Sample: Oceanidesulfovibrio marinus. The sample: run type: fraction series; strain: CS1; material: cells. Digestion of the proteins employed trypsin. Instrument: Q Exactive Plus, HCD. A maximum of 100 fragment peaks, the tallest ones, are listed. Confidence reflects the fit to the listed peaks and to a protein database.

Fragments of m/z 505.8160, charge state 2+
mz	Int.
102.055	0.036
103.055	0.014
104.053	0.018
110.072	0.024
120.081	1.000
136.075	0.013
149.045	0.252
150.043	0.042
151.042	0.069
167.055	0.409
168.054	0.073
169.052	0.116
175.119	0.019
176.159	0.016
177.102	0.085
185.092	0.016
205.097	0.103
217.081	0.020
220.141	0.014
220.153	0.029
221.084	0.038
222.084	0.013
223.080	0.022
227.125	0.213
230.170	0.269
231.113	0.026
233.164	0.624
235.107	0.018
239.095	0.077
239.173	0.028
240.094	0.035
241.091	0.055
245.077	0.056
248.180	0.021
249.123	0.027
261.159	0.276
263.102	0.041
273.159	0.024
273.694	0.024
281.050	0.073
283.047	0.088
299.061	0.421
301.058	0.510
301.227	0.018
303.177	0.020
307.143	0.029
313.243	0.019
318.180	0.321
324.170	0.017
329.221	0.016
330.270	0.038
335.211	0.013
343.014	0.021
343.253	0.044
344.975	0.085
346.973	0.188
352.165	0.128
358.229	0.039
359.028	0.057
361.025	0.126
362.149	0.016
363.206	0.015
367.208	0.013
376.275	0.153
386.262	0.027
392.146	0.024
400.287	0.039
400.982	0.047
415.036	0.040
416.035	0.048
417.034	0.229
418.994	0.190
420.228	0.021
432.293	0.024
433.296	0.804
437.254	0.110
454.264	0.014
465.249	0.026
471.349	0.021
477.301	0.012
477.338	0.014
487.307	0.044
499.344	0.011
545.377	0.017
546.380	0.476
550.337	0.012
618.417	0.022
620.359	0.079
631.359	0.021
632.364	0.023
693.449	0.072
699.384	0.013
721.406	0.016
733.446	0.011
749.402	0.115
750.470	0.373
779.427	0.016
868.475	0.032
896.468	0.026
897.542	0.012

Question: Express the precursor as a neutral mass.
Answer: M = (m/z − 1.00728) × 2 = 1009.617 Da.

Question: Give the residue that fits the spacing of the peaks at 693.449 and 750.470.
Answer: Gap: 57.021 | Match: glycine (G) | Residue mass: 57.021

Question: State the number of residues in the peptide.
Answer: It has 7 residues.

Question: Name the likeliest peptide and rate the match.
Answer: LFGFLGK(tmt)
Estimated probability: 99%
Also possible: none

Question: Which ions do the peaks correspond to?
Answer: 376.28 -> y1 | 433.30 -> y2 | 546.38 -> y3 | 693.45 -> y4 | 750.47 -> y5 | 897.54 -> y6 | 261.16 -> b2 | 318.18 -> b3 | 465.25 -> b4 | 733.45 -> y5-NH3 | 233.16 -> a2 | 437.25 -> a4 | 177.10 -> internal FG-CO | 205.10 -> internal FG | 352.17 -> internal FGF | 120.08 -> imm. F | 230.17 -> tag ion

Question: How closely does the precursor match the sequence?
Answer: The calculated m/z is 505.8154, so the error is +1.1 ppm.

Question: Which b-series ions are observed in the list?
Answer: b2, b3 and b4.